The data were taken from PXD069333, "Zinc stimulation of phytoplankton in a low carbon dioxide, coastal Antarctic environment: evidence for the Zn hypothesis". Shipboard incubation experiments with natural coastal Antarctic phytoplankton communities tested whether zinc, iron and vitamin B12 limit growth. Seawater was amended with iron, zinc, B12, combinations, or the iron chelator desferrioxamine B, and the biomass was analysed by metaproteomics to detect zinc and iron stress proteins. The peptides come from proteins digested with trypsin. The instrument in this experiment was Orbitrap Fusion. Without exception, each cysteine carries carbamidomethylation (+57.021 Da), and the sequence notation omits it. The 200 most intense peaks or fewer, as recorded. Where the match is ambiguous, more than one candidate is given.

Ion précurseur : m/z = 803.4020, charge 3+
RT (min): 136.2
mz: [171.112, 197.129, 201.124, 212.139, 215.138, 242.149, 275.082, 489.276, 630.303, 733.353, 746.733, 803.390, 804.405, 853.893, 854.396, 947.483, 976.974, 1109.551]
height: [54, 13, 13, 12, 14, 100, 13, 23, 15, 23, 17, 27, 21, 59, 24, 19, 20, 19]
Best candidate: GLAITFVSNDEDAKTLEDVQSR 90%
Elemental formula: C102H166N28O39 | Calculated monoisotopic mass: 2407.1867 Da | Explained intensity: 72% | Bond coverage: 7 of 21 | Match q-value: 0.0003 | Residues whose order the peaks leave open: G1-L2, I4-T5, F6-V7, S8-K14, T15-L16, E17-D18, V19-R22
Fragment assignments: 171.11 is b2+ | 197.13 is int. IT-H2O | 215.14 is int. IT | 242.15 is b3+ | 489.28 is y4+ | 733.35 is y6+ | 853.89 is y15++ | 854.40 is y15++ isotope | 947.48 is y8+ | 976.97 is y17++